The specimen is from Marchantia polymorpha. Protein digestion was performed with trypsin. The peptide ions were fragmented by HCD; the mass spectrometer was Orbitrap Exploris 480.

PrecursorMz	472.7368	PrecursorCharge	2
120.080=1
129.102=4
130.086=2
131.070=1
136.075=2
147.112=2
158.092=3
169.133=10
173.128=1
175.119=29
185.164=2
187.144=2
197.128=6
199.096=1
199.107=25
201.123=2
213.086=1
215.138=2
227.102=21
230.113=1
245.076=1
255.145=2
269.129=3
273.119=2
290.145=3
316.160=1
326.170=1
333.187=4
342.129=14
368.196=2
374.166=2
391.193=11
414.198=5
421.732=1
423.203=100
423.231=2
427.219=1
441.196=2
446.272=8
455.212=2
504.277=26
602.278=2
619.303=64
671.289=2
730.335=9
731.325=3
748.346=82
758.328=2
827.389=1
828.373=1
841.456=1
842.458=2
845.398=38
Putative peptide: VPEDLTDR, probability 99%
Modified residues: none
Precursor error: -2.1 ppm
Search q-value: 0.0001
Protein match: CTLH domain-containing protein (AXG93_392s1340, A0A176WRY7)
Residues: 789-796
Protein's organism: Marchantia polymorpha
Residues the ladder does not order: none
Assigned peaks: {"y(1)-NH3": 158.092, "a(2)": 169.133, "y(1)": 175.119, "int LT-CO": 187.144, "b(2)": 197.128, "int PE-CO": 199.107, "int LT": 215.138, "int PE": 227.102, "int ED": 245.076, "y(2)-NH3": 273.119, "y(2)": 290.145, "b(3)": 326.170, "int PED": 342.129, "y(3)-NH3": 374.166, "y(3)": 391.193, "y(7)-H2O(2+)": 414.198, "y(7)(2+)": 423.203, "b(4)": 441.196, "int PEDL": 455.212, "y(4)": 504.277, "y(5)-NH3": 602.278, "y(5)": 619.303, "int PEDLTD": 671.289, "y(6)-H2O": 730.335, "y(6)-NH3": 731.325, "y(6)": 748.346, "y(7)-H2O": 827.389, "y(7)-NH3": 828.373, "y(7)": 845.398}